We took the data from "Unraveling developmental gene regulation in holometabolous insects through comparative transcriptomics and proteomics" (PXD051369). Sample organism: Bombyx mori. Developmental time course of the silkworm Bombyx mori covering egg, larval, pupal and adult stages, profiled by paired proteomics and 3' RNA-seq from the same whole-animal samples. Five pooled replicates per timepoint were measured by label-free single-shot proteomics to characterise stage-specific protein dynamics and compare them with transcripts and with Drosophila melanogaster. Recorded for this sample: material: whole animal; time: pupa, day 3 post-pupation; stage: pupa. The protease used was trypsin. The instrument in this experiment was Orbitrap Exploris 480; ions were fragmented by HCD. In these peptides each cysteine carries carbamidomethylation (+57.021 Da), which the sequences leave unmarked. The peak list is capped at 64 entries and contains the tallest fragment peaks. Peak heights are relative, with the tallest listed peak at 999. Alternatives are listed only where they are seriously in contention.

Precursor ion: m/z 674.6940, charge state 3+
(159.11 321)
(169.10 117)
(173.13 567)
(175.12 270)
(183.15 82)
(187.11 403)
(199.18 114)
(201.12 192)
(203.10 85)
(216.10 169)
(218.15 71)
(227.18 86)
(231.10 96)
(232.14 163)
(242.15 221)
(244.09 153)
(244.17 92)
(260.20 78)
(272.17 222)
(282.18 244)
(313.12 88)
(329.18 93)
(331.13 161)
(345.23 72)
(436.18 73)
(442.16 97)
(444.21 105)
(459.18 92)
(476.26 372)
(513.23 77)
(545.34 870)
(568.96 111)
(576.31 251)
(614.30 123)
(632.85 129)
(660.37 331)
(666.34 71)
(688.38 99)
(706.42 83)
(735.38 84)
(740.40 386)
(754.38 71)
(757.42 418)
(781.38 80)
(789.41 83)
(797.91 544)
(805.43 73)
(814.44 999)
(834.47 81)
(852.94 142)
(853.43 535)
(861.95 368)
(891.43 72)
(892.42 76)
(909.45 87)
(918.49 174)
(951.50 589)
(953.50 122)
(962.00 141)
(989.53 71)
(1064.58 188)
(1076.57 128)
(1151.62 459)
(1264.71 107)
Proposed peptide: VSIQDSQISLHGPN(deam)SIIGR [99%]
PTMs: deamidation on N14
Formula: C86H144N26O30
Calculated mass: 2021.0542 Da
Precursor error: +3.0 ppm
Matched intensity: 79%
Ions assigned: 159.11 a2+; 169.10 b2-H2O+; 173.13 int(SI-CO); 175.12 y1+; 187.11 b2+; 199.18 int(II-CO); 201.12 int(SI); 216.10 int(SQ); 227.18 int(II); 232.14 y2+; 242.15 int(IQ); 244.09 int(QD); 282.18 b3-H2O+; 313.12 int(QDS-H2O); 329.18 int(SIQ); 331.13 int(QDS); 345.23 y3+; 444.21 int(SIQD); 459.18 int(QDSQ); 476.26 y9++; 545.34 y5+; 576.31 y11++; 632.85 y12++; 660.37 y6+; 688.38 y13-NH3++; 740.40 y14++; 757.42 y7+; 797.91 y15++; 814.44 y8+; 852.94 y16-H2O++; 861.95 y16++; 918.49 y17++; 951.50 y9+; 953.50 y18-NH3++; 962.00 y18++; 1064.58 y10+; 1151.62 y11+; 1264.71 y12+